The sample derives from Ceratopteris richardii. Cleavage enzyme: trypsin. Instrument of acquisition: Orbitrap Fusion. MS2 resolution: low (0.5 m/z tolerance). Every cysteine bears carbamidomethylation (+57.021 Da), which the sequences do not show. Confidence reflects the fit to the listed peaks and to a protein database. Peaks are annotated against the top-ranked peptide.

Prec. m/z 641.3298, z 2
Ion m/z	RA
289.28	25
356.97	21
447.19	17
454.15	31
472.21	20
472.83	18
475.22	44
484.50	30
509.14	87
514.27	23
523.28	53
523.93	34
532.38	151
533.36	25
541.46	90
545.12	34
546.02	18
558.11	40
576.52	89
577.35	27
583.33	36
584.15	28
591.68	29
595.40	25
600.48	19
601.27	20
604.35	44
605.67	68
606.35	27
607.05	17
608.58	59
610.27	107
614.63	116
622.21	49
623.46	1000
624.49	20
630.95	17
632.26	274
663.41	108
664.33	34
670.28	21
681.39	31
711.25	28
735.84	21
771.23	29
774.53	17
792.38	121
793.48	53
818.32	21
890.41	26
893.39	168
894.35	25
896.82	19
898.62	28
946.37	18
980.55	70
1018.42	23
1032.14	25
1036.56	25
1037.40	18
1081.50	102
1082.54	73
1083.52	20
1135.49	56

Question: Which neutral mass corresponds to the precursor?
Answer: 1280.645 Da = 2 × (m/z − 1.00728).

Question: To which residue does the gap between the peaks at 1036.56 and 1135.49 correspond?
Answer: Difference 98.93, in line with valine (V) (residue mass 99.07).

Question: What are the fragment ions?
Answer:
475.22 y4+
663.41 y6+
792.38 y7+
893.39 y8+
980.55 y9+
1081.50 y10+
541.46 y10++
1036.56 b10+
1135.49 b11+
532.38 y10-H2O++
472.21 b5-H2O+
601.27 b6-H2O+
890.41 b9-H2O+
1018.42 b10-H2O+
632.26 precursor-H2O++
664.33 y6+ 13C
793.48 y7+ 13C
894.35 y8+ 13C
1037.40 b10+ 13C
1082.54 y10+ 13C

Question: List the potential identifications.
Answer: VTTSTESTTQVK
Confidence: 0.99